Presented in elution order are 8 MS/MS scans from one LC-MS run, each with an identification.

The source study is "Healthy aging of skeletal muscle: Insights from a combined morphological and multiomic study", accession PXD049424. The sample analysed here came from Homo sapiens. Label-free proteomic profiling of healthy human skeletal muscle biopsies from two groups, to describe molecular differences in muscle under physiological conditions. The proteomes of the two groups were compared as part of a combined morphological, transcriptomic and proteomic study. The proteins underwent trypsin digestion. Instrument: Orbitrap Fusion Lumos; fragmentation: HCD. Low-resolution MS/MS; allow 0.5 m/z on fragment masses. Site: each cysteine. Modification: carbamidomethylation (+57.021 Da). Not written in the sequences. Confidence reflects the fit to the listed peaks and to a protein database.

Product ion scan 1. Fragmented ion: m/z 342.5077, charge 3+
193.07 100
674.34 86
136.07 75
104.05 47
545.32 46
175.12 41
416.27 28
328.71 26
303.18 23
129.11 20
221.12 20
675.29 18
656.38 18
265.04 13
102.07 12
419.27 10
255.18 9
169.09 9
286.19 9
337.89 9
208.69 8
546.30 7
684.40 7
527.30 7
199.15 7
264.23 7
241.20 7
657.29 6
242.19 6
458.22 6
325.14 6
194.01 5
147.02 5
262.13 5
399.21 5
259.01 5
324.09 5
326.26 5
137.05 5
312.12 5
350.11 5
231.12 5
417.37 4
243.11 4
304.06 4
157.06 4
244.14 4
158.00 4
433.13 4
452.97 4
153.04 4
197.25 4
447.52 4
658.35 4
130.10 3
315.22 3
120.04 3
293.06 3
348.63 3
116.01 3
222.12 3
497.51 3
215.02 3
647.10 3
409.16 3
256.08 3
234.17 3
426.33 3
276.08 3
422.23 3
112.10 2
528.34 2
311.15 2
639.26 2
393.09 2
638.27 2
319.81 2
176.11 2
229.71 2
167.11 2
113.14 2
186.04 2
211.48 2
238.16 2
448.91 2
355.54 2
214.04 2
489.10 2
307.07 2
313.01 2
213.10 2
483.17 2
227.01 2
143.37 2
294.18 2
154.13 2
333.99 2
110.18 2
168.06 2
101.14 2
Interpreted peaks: [(175.12, "y1"), (303.18, "y2"), (416.27, "y3"), (545.32, "y4"), (674.34, "y5"), (337.89, "y5++"), (419.27, "y6++"), (286.19, "y2-NH3"), (656.38, "y5-H2O"), (328.71, "y5-H2O++"), (324.09, "a3"), (104.05, "imm M"), (136.07, "imm Y"), (417.37, "y3 iso1"), (546.30, "y4 iso1"), (675.29, "y5 iso1")]
Leading candidate: MGYEELKR, 0.99
Explained intensity: 50%; Residues the ladder does not order: M1-G2

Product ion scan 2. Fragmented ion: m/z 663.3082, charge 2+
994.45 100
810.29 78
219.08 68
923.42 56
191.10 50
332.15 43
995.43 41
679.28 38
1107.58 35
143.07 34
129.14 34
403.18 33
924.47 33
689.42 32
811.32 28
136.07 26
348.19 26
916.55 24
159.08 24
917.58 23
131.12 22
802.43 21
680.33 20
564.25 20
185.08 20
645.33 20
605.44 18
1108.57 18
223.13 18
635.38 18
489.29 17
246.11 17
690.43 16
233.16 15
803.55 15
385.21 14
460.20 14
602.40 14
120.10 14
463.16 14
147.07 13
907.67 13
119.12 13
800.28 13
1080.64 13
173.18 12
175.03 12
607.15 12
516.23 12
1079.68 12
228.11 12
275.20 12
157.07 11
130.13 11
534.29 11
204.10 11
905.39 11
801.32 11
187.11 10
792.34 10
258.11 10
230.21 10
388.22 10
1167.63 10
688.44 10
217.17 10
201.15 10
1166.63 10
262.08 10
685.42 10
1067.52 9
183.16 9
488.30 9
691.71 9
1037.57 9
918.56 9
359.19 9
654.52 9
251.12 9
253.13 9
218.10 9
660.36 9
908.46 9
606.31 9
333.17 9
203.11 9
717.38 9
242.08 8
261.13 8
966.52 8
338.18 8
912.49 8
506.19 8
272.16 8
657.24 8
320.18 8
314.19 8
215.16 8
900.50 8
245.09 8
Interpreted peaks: [(147.07, "y1"), (204.10, "y2"), (348.19, "y4"), (463.16, "y5"), (564.25, "y6"), (679.28, "y7"), (810.29, "y8"), (923.42, "y9"), (994.45, "y10"), (1107.58, "y11"), (219.08, "b2"), (332.15, "b3"), (403.18, "b4"), (516.23, "b5"), (129.14, "y1-H2O"), (187.11, "y2-NH3"), (792.34, "y8-H2O"), (905.39, "y9-H2O"), (201.15, "b2-H2O"), (314.19, "b3-H2O"), (385.21, "b4-H2O"), (191.10, "a2"), (488.30, "a5"), (654.52, "prec-H2O++"), (680.33, "y7 iso1"), (811.32, "y8 iso1"), (924.47, "y9 iso1"), (995.43, "y10 iso1"), (1108.57, "y11 iso1")]
Leading candidate: SMIALMDTDGSGK, 0.99
Explained intensity: 48%; Residues the ladder does not order: S1-M2, G10-S11

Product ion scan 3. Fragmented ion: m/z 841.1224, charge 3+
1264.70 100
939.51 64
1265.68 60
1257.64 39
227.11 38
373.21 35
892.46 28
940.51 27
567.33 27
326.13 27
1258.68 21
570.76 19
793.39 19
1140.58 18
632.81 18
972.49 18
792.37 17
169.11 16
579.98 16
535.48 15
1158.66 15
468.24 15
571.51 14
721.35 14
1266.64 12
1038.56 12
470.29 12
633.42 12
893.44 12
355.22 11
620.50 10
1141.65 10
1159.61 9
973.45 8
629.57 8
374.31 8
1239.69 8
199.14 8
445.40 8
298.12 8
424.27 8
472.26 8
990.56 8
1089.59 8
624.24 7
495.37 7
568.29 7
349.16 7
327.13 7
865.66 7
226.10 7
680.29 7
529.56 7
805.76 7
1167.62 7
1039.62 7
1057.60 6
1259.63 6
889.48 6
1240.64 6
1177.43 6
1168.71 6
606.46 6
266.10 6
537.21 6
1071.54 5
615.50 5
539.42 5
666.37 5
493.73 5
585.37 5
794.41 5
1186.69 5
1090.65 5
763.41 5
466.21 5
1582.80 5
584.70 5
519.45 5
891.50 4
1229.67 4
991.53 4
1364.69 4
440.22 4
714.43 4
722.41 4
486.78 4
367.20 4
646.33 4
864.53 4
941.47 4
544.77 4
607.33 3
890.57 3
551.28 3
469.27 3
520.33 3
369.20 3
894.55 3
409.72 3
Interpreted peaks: [(373.21, "y3"), (472.26, "y4"), (585.37, "y5"), (714.43, "y6"), (939.51, "y8"), (470.29, "y8++"), (1038.56, "y9"), (1167.62, "y10"), (1264.70, "y11"), (632.81, "y11++"), (865.66, "y16++"), (169.11, "b2"), (266.10, "b3"), (367.20, "b4"), (495.37, "b5"), (721.35, "b7"), (792.37, "b8"), (889.48, "b9"), (493.73, "b10++"), (1057.60, "b11"), (1158.66, "b12"), (579.98, "b12++"), (1257.64, "b13"), (629.57, "b13++"), (1582.80, "b16"), (355.22, "y3-H2O"), (567.33, "y5-H2O"), (349.16, "b4-H2O"), (1140.58, "b12-H2O"), (570.76, "b12-H2O++"), (1239.69, "b13-H2O"), (620.50, "b13-H2O++"), (892.46, "y17-NH3++ or y17-H2O++"), (374.31, "y3 iso1"), (722.41, "b7 iso1"), (890.57, "b9 iso1"), (940.51, "y8 iso1"), (1141.65, "b12-H2O iso1"), (1159.61, "b12 iso1"), (1168.71, "y10 iso1"), (1258.68, "b13 iso1"), (1265.68, "y11 iso1")]
Leading candidate: APPTKPEAPPATVPEVPQEIVPEK, 0.98
Explained intensity: 62%; Residues the ladder does not order: A1-P2, P6-E7, P17-Q18, P22-K24

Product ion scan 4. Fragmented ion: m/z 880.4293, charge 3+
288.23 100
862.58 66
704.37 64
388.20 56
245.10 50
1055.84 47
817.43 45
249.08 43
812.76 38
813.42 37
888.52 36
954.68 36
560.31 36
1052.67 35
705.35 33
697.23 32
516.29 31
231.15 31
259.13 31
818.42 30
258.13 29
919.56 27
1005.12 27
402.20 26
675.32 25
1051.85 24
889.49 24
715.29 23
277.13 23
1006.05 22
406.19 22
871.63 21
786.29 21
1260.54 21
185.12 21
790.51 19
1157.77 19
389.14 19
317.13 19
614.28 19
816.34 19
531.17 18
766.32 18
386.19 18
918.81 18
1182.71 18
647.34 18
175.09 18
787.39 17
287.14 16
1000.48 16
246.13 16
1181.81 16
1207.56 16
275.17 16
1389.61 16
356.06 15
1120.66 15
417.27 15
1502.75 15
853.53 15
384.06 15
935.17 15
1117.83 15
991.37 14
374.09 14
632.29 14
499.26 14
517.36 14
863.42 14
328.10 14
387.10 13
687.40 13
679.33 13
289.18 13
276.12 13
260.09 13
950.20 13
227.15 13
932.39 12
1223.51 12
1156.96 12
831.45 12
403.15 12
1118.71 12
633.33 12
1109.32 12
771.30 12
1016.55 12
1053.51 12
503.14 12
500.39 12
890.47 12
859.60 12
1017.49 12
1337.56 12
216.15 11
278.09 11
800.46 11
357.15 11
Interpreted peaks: [(275.17, "y2"), (388.20, "y3"), (516.29, "y4"), (647.34, "y5"), (704.37, "y6"), (817.43, "y7"), (888.52, "y8"), (1016.55, "y9"), (1260.54, "y11"), (1389.61, "y12"), (1502.75, "y13"), (859.60, "y15++"), (277.13, "b2"), (406.19, "b3"), (812.76, "b14++"), (258.13, "y2-NH3"), (499.26, "y4-NH3"), (800.46, "y7-NH3"), (991.37, "b9-H2O"), (249.08, "a2"), (766.32, "a7"), (259.13, "b2-H2O or y4++"), (389.14, "y3 iso1"), (517.36, "y4 iso1"), (705.35, "y6 iso1"), (818.42, "y7 iso1"), (889.49, "y8 iso1")]
Leading candidate: EFEMSGLQSKIEDEQALGMQLQK, 0.99
Explained intensity: 32%; Residues the ladder does not order: E1-F2, M4-Q8, S9-K10, D13-E14, Q22-K23

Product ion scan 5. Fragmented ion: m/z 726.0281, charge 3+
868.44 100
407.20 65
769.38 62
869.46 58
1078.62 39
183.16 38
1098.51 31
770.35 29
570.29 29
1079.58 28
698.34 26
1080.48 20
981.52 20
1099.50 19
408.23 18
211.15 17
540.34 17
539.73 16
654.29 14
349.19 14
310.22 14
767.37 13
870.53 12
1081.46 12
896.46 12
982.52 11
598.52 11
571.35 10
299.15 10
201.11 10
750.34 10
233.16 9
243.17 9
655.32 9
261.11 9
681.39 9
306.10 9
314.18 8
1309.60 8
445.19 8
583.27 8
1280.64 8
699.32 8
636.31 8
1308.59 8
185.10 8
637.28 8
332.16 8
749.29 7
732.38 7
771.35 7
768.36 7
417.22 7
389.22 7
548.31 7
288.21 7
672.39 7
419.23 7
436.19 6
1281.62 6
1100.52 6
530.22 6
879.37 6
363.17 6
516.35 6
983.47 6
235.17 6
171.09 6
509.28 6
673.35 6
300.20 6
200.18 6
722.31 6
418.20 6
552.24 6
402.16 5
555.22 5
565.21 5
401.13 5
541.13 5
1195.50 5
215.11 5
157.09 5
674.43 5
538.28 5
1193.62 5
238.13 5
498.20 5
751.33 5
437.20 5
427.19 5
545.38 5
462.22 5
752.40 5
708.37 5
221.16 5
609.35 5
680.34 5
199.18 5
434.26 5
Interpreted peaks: [(310.22, "y2"), (407.20, "y3"), (570.29, "y4"), (698.34, "y5"), (769.38, "y6"), (868.44, "y7"), (981.52, "y8"), (1078.62, "y9"), (539.73, "y9++"), (1193.62, "y10"), (1280.64, "y11"), (221.16, "b2"), (349.19, "b3"), (436.19, "b4"), (583.27, "b5"), (654.29, "b6"), (767.37, "b7"), (896.46, "b8"), (1098.51, "b10"), (1195.50, "b11"), (598.52, "b11++"), (1308.59, "b12"), (389.22, "y3-H2O"), (552.24, "y4-H2O"), (680.34, "y5-H2O"), (681.39, "y5-NH3"), (332.16, "b3-NH3"), (419.23, "b4-NH3"), (565.21, "b5-H2O"), (636.31, "b6-H2O"), (750.34, "b7-NH3"), (879.37, "b8-NH3"), (555.22, "a5"), (571.35, "y4 iso1"), (699.32, "y5 iso1"), (768.36, "b7 iso1"), (770.35, "y6 iso1"), (869.46, "y7 iso1"), (982.52, "y8 iso1"), (1079.58, "y9 iso1"), (1099.50, "b10 iso1"), (1281.62, "y11 iso1")]
Leading candidate: YGQSFALESDPIVAQYPYK, 0.99
Explained intensity: 62%; Residues the ladder does not order: Y1-G2, Y18-K19

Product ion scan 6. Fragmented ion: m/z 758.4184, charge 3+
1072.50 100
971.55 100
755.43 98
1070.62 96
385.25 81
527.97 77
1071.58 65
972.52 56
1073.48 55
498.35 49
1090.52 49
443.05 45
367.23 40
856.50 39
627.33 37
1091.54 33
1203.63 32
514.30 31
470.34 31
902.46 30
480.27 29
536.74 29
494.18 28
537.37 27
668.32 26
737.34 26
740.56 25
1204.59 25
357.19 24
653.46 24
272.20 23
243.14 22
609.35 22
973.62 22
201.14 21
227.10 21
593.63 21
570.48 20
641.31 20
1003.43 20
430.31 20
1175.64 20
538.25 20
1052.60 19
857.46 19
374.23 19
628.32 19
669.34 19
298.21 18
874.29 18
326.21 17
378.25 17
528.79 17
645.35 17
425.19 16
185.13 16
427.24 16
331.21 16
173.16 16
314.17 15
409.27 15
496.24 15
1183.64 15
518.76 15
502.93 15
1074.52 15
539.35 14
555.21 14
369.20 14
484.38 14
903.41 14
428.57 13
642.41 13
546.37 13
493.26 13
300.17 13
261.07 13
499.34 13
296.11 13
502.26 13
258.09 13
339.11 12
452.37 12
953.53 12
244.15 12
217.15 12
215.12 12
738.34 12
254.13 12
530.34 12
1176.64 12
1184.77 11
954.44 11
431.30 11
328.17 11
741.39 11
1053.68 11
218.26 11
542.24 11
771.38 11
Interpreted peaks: [(331.21, "y3"), (430.31, "y4"), (856.50, "y8"), (971.55, "y9"), (1070.62, "y10"), (1183.64, "y11"), (258.09, "b2"), (555.21, "b5"), (668.32, "b6"), (902.46, "b8"), (1003.43, "b9"), (502.26, "b9++"), (1090.52, "b10"), (1203.63, "b11"), (201.14, "y2-NH3"), (314.17, "y3-NH3"), (953.53, "y9-H2O"), (737.34, "b7-H2O"), (1072.50, "b10-H2O"), (378.25, "b7++ or y7++"), (755.43, "y7 or b7"), (857.46, "y8 iso1"), (903.41, "b8 iso1"), (972.52, "y9 iso1"), (1071.58, "y10 iso1"), (1073.48, "b10-H2O iso1"), (1091.54, "b10 iso1"), (1184.77, "y11 iso1"), (1204.59, "b11 iso1")]
Leading candidate: TRPEALSFTSIVDTPEVVLAK, 0.99
Explained intensity: 42%; Residues the ladder does not order: T1-R2, P3-A5, S7-F8, T14-V17, L19-K21

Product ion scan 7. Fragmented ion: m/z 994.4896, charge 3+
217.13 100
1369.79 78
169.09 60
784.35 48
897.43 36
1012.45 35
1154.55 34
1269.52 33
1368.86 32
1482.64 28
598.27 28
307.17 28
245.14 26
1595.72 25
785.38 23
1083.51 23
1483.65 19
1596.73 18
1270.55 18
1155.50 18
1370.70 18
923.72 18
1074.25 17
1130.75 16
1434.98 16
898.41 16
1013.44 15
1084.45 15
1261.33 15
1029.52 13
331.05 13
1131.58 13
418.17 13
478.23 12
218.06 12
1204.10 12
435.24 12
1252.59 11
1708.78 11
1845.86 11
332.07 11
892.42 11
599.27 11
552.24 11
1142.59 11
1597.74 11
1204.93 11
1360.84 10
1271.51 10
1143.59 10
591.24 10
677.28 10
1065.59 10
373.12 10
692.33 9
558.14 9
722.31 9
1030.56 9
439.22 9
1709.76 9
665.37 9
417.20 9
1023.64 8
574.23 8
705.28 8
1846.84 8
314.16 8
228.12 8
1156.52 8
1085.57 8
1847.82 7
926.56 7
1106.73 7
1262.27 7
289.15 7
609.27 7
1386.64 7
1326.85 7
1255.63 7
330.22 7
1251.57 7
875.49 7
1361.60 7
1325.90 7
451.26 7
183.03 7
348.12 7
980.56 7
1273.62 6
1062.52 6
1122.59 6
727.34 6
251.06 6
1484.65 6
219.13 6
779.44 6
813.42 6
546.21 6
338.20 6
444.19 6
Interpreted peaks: [(307.17, "y2"), (435.24, "y3"), (598.27, "y4"), (727.34, "y5"), (784.35, "y6"), (897.43, "y7"), (1012.45, "y8"), (1083.51, "y9"), (1154.55, "y10"), (1269.52, "y11"), (1482.64, "y13"), (1595.72, "y14"), (1708.78, "y15"), (1845.86, "y16"), (923.72, "y16++"), (1074.25, "y19++"), (1130.75, "y20++"), (1204.10, "y21++"), (1261.33, "y22++"), (1325.90, "y23++"), (1434.98, "y25++"), (245.14, "b2"), (722.31, "b6"), (1273.62, "b11"), (1386.64, "b12"), (289.15, "y2-H2O"), (417.20, "y3-H2O"), (1251.57, "y11-H2O"), (228.12, "b2-NH3"), (314.16, "b3-H2O"), (558.14, "b5-NH3"), (705.28, "b6-NH3"), (1255.63, "b11-H2O"), (217.13, "a2"), (418.17, "y3-NH3 or b7++"), (1023.64, "y18++ or b9"), (599.27, "y4 iso1"), (785.38, "y6 iso1"), (898.41, "y7 iso1"), (1013.44, "y8 iso1"), (1084.45, "y9 iso1"), (1155.50, "y10 iso1"), (1270.55, "y11 iso1"), (1483.65, "y13 iso1"), (1596.73, "y14 iso1"), (1709.76, "y15 iso1"), (1846.84, "y16 iso1")]
Leading candidate: IMSENFLTSIHILNVDAADIGEYQCK, 0.99
Explained intensity: 58%; Residues the ladder does not order: T8-I10, N14-V15, C25-K26

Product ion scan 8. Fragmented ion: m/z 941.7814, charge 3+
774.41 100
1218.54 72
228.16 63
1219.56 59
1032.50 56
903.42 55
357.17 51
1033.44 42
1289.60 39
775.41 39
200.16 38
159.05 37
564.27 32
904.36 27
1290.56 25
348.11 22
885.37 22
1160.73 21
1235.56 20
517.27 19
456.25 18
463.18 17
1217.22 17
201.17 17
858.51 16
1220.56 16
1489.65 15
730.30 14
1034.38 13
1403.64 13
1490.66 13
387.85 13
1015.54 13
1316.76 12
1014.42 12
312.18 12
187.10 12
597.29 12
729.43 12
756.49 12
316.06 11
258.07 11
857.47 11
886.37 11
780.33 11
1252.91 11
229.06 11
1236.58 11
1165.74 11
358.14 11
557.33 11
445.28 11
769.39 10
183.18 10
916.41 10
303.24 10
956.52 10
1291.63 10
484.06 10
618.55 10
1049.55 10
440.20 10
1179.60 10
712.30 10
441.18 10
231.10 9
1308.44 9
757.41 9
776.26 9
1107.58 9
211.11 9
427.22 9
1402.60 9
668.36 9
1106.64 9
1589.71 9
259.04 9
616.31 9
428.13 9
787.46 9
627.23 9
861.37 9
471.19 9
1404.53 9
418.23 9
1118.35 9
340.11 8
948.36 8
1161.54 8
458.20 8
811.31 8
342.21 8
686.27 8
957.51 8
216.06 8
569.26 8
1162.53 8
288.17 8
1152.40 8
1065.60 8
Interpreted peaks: [(348.11, "y4"), (463.18, "y5"), (564.27, "y6"), (774.41, "y8"), (387.85, "y8++"), (903.42, "y9"), (1032.50, "y10"), (1218.54, "y11"), (1289.60, "y12"), (1402.60, "y13"), (1489.65, "y14"), (228.16, "b2"), (357.17, "b3"), (456.25, "b4"), (557.33, "b5"), (686.27, "b6"), (787.46, "b7"), (1049.55, "b9"), (1106.64, "b10"), (1235.56, "b11"), (216.06, "y2-H2O"), (211.11, "b2-NH3"), (340.11, "b3-NH3"), (668.36, "b6-H2O"), (769.39, "b7-H2O"), (916.41, "b8-H2O"), (1403.64, "b13-H2O"), (200.16, "a2"), (159.05, "imm W"), (358.14, "b3 iso1"), (775.41, "y8 iso1"), (904.36, "y9 iso1"), (1033.44, "y10 iso1"), (1219.56, "y11 iso1"), (1236.58, "b11 iso1"), (1290.56, "y12 iso1"), (1404.53, "b13-H2O iso1"), (1490.66, "y14 iso1")]
Leading candidate: NLEVTETFDGEVSLAWEEPLTDGGSK, 0.99
Explained intensity: 60%; Residues the ladder does not order: N1-L2, F8-D9, P19-L20, G23-K26